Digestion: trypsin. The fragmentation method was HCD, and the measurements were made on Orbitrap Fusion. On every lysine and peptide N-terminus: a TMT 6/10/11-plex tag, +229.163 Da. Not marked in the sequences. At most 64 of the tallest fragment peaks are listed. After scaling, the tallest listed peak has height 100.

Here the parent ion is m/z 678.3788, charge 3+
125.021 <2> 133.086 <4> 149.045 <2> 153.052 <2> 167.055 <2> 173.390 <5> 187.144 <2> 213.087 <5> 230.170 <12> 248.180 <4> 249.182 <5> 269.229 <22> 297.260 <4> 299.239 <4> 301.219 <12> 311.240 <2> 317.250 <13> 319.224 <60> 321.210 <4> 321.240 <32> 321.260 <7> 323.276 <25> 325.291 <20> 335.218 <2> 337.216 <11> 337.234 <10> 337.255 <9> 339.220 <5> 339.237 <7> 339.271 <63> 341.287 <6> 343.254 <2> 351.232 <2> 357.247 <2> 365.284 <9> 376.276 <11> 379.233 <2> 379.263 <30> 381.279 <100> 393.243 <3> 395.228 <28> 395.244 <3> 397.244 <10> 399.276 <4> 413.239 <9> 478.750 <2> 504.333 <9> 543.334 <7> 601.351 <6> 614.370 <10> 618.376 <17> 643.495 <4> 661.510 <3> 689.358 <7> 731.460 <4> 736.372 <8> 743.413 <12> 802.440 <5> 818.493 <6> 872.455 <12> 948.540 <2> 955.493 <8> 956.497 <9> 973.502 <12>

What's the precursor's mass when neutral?
The neutral mass is 2032.115 Da, from (m/z − 1.00728) × 3.

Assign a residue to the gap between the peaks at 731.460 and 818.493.
They sit 87.033 apart, and that matches serine (S) (residue mass 87.032).

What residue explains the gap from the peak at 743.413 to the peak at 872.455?
Delta = 129.042; match: glutamate (E) (residue mass 129.043).

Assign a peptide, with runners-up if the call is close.
1. LAEAEETIESLNQK (0.99)

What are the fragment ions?
- 230.170: cleaved tag
- 343.254: b1
- 376.276: y1
- 504.333: y2
- 543.334: b3
- 601.351: y3-NH3
- 614.370: b4
- 618.376: y3
- 731.460: y4
- 743.413: b5
- 818.493: y5
- 872.455: b6
- 955.493: b7-H2O
- 956.497: b7-H2O isotope
- 973.502: b7

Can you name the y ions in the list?
y1, y2, y3, y4 and y5.

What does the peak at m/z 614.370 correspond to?
m/z 614.370 = b4; the first 4 residues (LAEA), charge 1+.